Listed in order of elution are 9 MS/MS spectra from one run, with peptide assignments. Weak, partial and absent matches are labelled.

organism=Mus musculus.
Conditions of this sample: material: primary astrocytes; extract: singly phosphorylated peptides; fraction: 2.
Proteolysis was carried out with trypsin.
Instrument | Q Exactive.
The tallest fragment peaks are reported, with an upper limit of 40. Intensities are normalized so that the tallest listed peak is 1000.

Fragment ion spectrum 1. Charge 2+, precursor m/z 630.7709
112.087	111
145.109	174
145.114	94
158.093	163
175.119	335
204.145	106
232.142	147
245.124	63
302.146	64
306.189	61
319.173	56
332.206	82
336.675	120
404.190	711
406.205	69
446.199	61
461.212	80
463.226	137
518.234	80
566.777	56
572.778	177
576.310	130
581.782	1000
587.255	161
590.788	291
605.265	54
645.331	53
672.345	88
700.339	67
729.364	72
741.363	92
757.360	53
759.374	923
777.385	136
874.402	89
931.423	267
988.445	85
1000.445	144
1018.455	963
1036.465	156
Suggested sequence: (itraq4)-SGDGGS(ph)LGSGSR
Confidence: secure, 99%
Taxon: Mus musculus
Observed mass: 1259.527 Da
Explained peaks: 112.087 imm R-NH3, 145.109 intact tag, 158.093 y1-NH3+, 175.119 y1+, 204.145 a1+, 232.142 b1+, 245.124 y2-NH3+, 302.146 y3-NH3+, 319.173 y3+, 404.190 b3+, 406.205 y4+, 446.199 y5-NH3+, 461.212 b4+, 463.226 y5+, 518.234 b5+, 576.310 y6+, 581.782 precursor-H3PO4++, 587.255 b6-H3PO4+, 645.331 y7-H3PO4+, 700.339 b7-H3PO4+, 757.360 b8-H3PO4+, 759.374 y9-H3PO4+, 874.402 y10-H3PO4+, 931.423 y11-H3PO4+, 988.445 b11-H3PO4+

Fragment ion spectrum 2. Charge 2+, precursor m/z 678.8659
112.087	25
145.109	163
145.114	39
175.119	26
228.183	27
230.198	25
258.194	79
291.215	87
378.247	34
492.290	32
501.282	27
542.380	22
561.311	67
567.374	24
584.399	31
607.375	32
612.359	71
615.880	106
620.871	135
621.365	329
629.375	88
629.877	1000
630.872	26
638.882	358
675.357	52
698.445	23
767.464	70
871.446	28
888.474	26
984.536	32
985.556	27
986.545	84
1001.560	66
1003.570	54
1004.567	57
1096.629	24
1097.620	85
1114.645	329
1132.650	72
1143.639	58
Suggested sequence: (itraq4)-LLGRNS(ph)NSK(itraq4)
Confidence: secure, 99%
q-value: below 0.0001
Taxon: Mus musculus
Observed mass: 1355.717 Da
Explained peaks: 112.087 imm R-NH3, 145.109 intact tag, 230.198 a1+, 258.194 b1+, 291.215 y1+, 378.247 y2+, 492.290 y3+, 501.282 y8-H3PO4++, 561.311 y4-H3PO4+, 567.374 b4-NH3+, 584.399 b4+, 629.877 precursor-H3PO4++, 675.357 y5-H3PO4+, 698.445 b5+, 767.464 b6-H3PO4+, 888.474 y7-H3PO4+, 1001.560 y8-H3PO4+

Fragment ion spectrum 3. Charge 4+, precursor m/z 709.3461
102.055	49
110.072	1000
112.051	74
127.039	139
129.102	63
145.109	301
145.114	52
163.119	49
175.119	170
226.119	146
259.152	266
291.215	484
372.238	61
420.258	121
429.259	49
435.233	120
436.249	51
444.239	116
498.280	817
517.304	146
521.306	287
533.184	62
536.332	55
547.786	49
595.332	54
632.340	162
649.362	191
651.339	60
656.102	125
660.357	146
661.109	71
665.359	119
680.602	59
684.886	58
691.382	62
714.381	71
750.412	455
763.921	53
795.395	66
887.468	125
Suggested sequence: (itraq4)-NLGS(ph)PPK(itraq4)S(ph)PTHASPQHTQTEK(itraq4)
Confidence: uncertain, 45%
Next best: (itraq4)-NLGS(ph)PPK(itraq4)SPTHAS(ph)PQHTQTEK(itraq4) (outside chance, 35%); (itraq4)-NLGS(ph)PPK(itraq4)SPT(ph)HASPQHTQTEK(itraq4) (outside chance, 10%)
The doubt is over which residue is modified.
Taxon: Mus musculus
Observed mass: 2833.355 Da
Explained peaks for the first candidate: 102.055 imm E, 110.072 imm H, 145.109 intact tag, 226.119 PQ internal, 259.152 b1+, 291.215 y1+, 372.238 b2+, 420.258 y2+, 429.259 b3+, 435.233 y6-H2O++, 444.239 y6++, 498.280 b4-H3PO4+, 521.306 y3+, 547.786 y8-H2O++, 595.332 b5-H3PO4+, 632.340 y4-NH3+, 649.362 y4+, 750.412 y5+, 887.468 y6+

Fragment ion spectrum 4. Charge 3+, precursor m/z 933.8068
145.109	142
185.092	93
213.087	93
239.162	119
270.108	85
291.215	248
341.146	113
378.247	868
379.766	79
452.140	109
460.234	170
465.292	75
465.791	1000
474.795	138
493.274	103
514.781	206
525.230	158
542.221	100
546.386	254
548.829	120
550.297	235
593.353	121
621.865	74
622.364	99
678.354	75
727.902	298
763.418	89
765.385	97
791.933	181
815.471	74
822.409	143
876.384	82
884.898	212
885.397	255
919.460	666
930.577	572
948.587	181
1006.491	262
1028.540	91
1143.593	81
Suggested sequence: (itraq4)-K(itraq4)K(itraq4)S(ph)GDPSAGPDAGLSPGSQGDSK(itraq4)
Confidence: secure, 99%
Taxon: Mus musculus
Observed mass: 2798.399 Da
Explained peaks: 145.109 intact tag, 185.092 PS internal, 213.087 DP internal, 270.108 GDP internal, 291.215 y1+, 341.146 AGPD internal, 378.247 y2+, 379.766 b3-H3PO4++, 460.234 y8++, 465.791 b5-H3PO4++, 493.274 y3+, 514.781 b5++, 525.230 PSAGPD internal, 542.221 PGSQGD internal, 550.297 y4+, 593.353 b8-H3PO4++, 621.865 b9-H3PO4++, 622.364 b9-H3PO4++ isotope, 678.354 y5+, 727.902 b11-H3PO4++, 763.418 b12-H3PO4++, 765.385 y6+, 791.933 b13-H3PO4++, 822.409 y7+, 919.460 y8+, 930.577 b5-H3PO4+, 1006.491 y9+

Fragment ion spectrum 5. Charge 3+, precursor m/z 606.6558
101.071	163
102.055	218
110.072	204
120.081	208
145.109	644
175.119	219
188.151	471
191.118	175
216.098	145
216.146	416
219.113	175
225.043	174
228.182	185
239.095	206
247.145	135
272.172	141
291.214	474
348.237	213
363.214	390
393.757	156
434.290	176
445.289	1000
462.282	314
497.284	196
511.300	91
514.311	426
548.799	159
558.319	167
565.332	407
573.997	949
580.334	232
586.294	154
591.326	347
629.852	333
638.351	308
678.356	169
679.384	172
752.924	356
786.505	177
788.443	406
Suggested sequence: (itraq4)-AFVESQQK(itraq4)S(ph)PGK(itraq4)
Confidence: secure, 99%
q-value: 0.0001
Taxon: Mus musculus
Observed mass: 1816.946 Da
Explained peaks: 101.071 imm Q, 102.055 imm E, 120.081 imm F, 145.109 intact tag, 188.151 a1+, 216.098 SQ internal, 216.146 b1+, 247.145 FV internal, 291.214 y1+, 348.237 y2+, 363.214 b2+, 393.757 y5-H3PO4++, 434.290 a3+, 445.289 y3+, 462.282 b3+, 514.311 y4-H3PO4+, 565.332 y8-H3PO4++, 573.997 precursor-H3PO4+++, 591.326 b4+, 629.852 y9-H3PO4++, 638.351 b9-H3PO4++, 678.356 b5+, 679.384 y10-H3PO4++, 752.924 y11-H3PO4++, 786.505 y5-H3PO4+

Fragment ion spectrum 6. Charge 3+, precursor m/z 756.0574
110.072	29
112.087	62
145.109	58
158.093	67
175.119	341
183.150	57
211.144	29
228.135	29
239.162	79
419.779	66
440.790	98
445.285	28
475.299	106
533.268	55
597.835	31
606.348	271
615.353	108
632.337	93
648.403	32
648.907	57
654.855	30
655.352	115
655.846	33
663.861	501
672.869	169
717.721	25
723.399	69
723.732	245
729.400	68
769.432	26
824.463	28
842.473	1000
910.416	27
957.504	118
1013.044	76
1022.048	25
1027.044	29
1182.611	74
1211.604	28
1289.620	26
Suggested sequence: (itraq4)-K(itraq4)LHGRS(ph)FDDPIVQTER
Confidence: probable, 90%
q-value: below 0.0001
Taxon: Mus musculus
Observed mass: 2265.150 Da
Explained peaks: 110.072 imm H, 112.087 imm R-NH3, 145.109 intact tag, 158.093 y1-NH3+, 175.119 y1+, 183.150 PI-CO internal, 211.144 PI internal, 228.135 VQ internal, 440.790 b5++, 475.299 b6-H3PO4++, 533.268 y4+, 606.348 b8-H3PO4++, 632.337 y5+, 663.861 b9-H3PO4++, 723.399 precursor-H3PO4+++, 824.463 y7-H2O+, 842.473 y7+, 957.504 y8+

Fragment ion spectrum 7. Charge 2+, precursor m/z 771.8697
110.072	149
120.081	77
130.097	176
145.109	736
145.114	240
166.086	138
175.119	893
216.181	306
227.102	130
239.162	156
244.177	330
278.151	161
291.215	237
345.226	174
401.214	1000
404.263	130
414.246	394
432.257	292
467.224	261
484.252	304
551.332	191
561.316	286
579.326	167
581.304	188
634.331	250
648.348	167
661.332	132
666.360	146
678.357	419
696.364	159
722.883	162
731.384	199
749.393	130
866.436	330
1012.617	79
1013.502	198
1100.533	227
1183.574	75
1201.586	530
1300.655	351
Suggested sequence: (itraq4)-VTSFSTPPT(ph)PER
Confidence: probable, 90%
Next best: (itraq4)-VTSFST(ph)PPTPER (outside chance, 5%)
The doubt is over which residue is modified.
Observed mass: 1541.725 Da
Explained peaks for the first candidate: 120.081 imm F, 145.109 intact tag, 175.119 y1+, 216.181 a1+, 227.102 PE internal, 244.177 b1+, 345.226 b2+, 401.214 y3+, 404.263 a3+, 414.246 b3-H2O+, 432.257 b3+, 484.252 y4-H3PO4+, 551.332 a4+, 561.316 b4-H2O+, 579.326 b4+, 581.304 y5-H3PO4+, 648.348 b5-H2O+, 666.360 b5+, 678.357 y6-H3PO4+, 722.883 precursor-H3PO4++, 749.393 b6-H2O+, 866.436 y8-H3PO4+, 1013.502 y9-H3PO4+, 1100.533 y10-H3PO4+, 1201.586 y11-H3PO4+

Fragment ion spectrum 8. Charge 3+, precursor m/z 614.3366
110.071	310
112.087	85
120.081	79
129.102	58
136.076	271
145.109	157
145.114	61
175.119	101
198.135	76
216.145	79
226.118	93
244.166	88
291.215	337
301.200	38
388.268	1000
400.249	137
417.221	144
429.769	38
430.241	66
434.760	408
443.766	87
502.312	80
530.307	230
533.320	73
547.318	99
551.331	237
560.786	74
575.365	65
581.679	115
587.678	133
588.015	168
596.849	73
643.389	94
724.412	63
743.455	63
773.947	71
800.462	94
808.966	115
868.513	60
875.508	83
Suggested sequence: (itraq4)-ASNLLRS(ph)PGAVYPK(itraq4)
Confidence: secure, 99%
Taxon: Mus musculus
Observed mass: 1839.988 Da
Explained peaks: 112.087 imm R-NH3, 136.076 imm Y, 145.109 intact tag, 216.145 b1+, 226.118 PGA internal, 291.215 y1+, 388.268 y2+, 400.249 b6++, 417.221 b3+, 434.760 b7-H3PO4++, 502.312 a4+, 530.307 b4+, 533.320 y3-H2O+, 547.318 b10-H3PO4++, 551.331 y3+, 560.786 b9++, 581.679 precursor-H3PO4+++, 596.849 b11-H3PO4++, 643.389 b5+, 868.513 b7-H3PO4+, 875.508 y7+

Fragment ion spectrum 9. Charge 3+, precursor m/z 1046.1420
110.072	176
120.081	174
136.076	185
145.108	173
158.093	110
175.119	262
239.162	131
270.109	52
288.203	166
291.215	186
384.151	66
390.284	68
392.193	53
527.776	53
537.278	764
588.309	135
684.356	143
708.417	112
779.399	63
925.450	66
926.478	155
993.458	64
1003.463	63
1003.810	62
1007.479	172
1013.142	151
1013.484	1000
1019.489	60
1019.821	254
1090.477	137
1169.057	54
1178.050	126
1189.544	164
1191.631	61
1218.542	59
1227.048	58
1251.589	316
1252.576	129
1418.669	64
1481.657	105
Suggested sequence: (itraq4)-QAS(ph)RDLEQPSYRYEVSSYTDQFSR
Confidence: probable, 90%
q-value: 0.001
Taxon: Mus musculus
Observed mass: 3135.404 Da
Explained peaks: 120.081 imm F, 136.076 imm Y, 145.108 intact tag, 158.093 y1-NH3+, 175.119 y1+, 392.193 y3-NH3+, 527.776 b8-H3PO4++, 537.278 y4+, 684.356 b5-H3PO4+, 779.399 b12-H3PO4++, 925.450 b14-H3PO4++, 926.478 b7-H3PO4+, 1013.484 precursor-H3PO4+++, 1090.477 y9+, 1178.050 y19++, 1189.544 y10+, 1227.048 y20-NH3++, 1251.589 b20-H3PO4++, 1481.657 y12+